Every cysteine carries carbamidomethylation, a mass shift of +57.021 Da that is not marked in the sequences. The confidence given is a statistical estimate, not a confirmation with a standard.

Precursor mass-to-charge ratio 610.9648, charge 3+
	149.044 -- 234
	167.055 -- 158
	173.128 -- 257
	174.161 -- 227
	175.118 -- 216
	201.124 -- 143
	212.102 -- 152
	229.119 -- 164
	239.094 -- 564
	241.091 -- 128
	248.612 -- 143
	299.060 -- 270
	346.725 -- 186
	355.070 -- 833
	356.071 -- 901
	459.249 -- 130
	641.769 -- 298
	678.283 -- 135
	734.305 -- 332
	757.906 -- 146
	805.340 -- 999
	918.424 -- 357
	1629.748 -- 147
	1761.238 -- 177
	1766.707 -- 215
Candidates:
1. QTVIDLDQLACDFHR - fairly confident, 90%
Mods: only the fixed ones
Mass error: -0.3 ppm
Share of listed intensity explained: 29%
Cleavages seen: 5 of 14
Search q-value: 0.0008
Protein match: Methyltransferase domain-containing protein (metl-13, Q17539)
Position in protein: 423-437
Measured neutral mass: 1829.873 Da
Labelled peaks: y1 175.12, b2-H2O 212.10, y3 459.25, y5 734.31, y6 805.34, y7 918.42

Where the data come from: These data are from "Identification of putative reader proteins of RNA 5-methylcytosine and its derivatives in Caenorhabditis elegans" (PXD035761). Organism of origin: Caenorhabditis elegans. Proteins were subjected to digestion with trypsin. The measurements were made on Q Exactive. Multiply charged fragments may be listed at their singly charged m/z, since the data were charge-deconvoluted.